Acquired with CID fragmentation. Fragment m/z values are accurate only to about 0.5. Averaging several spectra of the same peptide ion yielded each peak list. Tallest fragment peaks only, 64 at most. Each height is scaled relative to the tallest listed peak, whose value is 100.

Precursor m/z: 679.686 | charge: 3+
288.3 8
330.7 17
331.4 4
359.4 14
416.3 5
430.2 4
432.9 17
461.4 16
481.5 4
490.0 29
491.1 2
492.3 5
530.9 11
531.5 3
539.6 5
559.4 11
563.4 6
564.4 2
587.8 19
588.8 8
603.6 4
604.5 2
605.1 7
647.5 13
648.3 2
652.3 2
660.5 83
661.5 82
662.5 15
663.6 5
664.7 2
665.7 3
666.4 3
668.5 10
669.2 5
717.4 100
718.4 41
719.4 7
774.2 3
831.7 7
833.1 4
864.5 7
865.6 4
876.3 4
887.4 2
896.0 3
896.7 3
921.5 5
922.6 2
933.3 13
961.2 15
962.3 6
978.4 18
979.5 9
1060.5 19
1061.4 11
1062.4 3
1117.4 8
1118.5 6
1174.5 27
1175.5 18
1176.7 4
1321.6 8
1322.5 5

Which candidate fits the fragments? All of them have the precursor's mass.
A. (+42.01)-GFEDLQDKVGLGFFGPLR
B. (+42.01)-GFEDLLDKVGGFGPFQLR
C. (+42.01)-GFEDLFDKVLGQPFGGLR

Answer B: (+42.01)-GFEDLLDKVGGFGPFQLR.

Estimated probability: 0.99
Explained peaks: y2 = 288.3 | y5^2 = 330.7 | y6^2 or b6^2 = 359.4 | y3 = 416.3 | y7^2 = 432.9 | y8^2 = 461.4 | y9^2 = 490.0 | y10^2 = 539.6 | y4 = 563.4 | y4 iso1 = 564.4 | y11^2 = 603.6 | y5 = 660.5 | y6 or b6 = 717.4 | y14^2 = 774.2 | y15^2 = 831.7 | y7 = 864.5 | y7 iso1 = 865.6 | y16^2 = 896.0 | y8 = 921.5 | y8 iso1 = 922.6 | y9 = 978.4 | y9 iso1 = 979.5 | y10-NH3 = 1060.5 | y10-NH3 iso1 = 1061.4